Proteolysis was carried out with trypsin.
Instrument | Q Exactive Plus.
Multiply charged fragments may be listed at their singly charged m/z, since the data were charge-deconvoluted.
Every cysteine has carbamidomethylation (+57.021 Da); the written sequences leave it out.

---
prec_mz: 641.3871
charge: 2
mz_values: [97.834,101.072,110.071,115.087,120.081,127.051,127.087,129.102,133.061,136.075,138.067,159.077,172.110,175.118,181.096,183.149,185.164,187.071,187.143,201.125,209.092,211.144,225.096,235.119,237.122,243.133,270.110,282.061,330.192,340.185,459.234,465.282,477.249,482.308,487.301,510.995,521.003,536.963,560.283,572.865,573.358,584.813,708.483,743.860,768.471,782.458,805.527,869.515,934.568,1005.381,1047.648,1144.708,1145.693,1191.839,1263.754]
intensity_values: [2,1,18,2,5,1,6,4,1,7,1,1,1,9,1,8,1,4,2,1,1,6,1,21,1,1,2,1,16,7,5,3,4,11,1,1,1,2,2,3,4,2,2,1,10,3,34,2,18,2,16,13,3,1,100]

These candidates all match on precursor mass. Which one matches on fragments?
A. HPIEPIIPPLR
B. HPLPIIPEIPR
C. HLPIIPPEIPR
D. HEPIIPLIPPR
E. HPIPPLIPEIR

A

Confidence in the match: 99%
Ion assignments: 110.071 is imm H; 175.118 is y1; 183.149 is internal-PI-CO; 211.144 is internal-PI; 235.119 is b2; 243.133 is internal-IE; 330.192 is b3-H2O; 340.185 is internal-PIE; 459.234 is b4-H2O; 465.282 is y4-NH3; 477.249 is b4; 482.308 is y4; 572.865 is y10++; 708.483 is y6; 782.458 is b7-H2O; 805.527 is y7; 934.568 is y8; 1047.648 is y9; 1144.708 is y10